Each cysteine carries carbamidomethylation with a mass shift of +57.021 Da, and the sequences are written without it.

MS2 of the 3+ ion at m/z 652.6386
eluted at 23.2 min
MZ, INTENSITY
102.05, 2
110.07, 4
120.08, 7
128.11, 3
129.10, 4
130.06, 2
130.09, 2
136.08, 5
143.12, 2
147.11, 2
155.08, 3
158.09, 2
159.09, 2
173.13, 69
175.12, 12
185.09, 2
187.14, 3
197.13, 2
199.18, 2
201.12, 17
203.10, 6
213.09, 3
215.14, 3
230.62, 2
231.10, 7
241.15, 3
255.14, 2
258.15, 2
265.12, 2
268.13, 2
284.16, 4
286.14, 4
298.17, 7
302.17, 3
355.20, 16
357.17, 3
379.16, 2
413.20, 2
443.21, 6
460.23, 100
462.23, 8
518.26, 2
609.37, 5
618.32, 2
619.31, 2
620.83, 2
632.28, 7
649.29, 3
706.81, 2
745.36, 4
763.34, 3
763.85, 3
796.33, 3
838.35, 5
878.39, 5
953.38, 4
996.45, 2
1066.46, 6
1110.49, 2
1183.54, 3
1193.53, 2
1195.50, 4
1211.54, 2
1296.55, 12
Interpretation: SLTELDLSDNTLGDPGMR + a sodium ion in place of a proton (+21.982 Da) (site open)
Estimated probability: 90%
Protein match: NACHT, LRR and PYD domains-containing protein 3 (Nlrp3, Q8R4B8)
Residues: 739-756
Organism: Mus musculus
Measured neutral mass: 1954.894 Da
Assigned peaks: y4 at 460.23, a2 at 173.13, b2 at 201.12, y1 at 175.12, TE internal at 231.10, y6 at 632.28, y4-NH3 at 443.21, TE-CO internal at 203.10, y16²⁺ at 878.39, b3-H2O at 284.16, y7 at 745.36, LT-CO internal at 187.14, LT internal at 215.14, y14²⁺ isotope at 763.85, y12²⁺ at 649.29, y14²⁺ at 763.34, b3 at 302.17, a11 at 1183.54, DP internal at 213.09, PG internal at 155.08, b9 at 996.45, y4²⁺ at 230.62, Imm-E at 102.05, b10 at 1110.49, b11-H2O at 1193.53, LT-H2O internal at 197.13, y13²⁺ at 706.81, b11 at 1211.54, y1-NH3 at 158.09, DP-CO internal at 185.09, b4-H2O at 413.20

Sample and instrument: The sample derives from Mus musculus. The digestion used trypsin. MS2 spectra: HCD, acquired on Q Exactive HF.